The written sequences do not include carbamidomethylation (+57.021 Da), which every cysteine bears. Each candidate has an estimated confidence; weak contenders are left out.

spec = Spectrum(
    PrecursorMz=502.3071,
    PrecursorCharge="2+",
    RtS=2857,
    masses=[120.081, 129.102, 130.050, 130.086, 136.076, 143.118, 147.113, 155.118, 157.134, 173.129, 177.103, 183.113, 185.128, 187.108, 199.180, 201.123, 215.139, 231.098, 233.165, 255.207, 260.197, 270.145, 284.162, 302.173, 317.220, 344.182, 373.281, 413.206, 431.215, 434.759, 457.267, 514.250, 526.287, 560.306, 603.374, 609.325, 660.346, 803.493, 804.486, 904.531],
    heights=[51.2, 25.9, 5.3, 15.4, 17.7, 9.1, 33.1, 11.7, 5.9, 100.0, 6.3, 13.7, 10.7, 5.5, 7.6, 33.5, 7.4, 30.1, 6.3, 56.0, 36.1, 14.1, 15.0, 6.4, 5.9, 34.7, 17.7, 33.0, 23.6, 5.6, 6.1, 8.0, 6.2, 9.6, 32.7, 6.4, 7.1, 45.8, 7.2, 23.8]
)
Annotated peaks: y1 +K = 147.113; y2 +L = 260.197; y3 +L = 373.281; y5 +TE = 603.374; y7 +SI = 803.493; y8 +T = 904.531; b2 +VT = 201.123; y1-H2O = 129.102; y1-NH3 = 130.086; b2-H2O = 183.113; b3-H2O = 270.145; a2 = 173.129; int(IT) = 215.139; int(TE) = 231.098; int(TSI-H2O) = 284.162; int(TSI) = 302.173; int(ITE) = 344.182; int(SITE) = 431.215; int(ITEL) = 457.267
Hits:
  VTSITELLK, probability 99%
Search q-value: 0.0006; From protein: Putative RND superfamilyresistance-nodulation-cell division antibiotic:proton (H+) (TPE_2751, S6A2A8)

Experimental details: Conditions of this sample: organism: Treponema pedis; material: cell pellet. The sample was digested using trypsin. Note that the instrument was Q Exactive.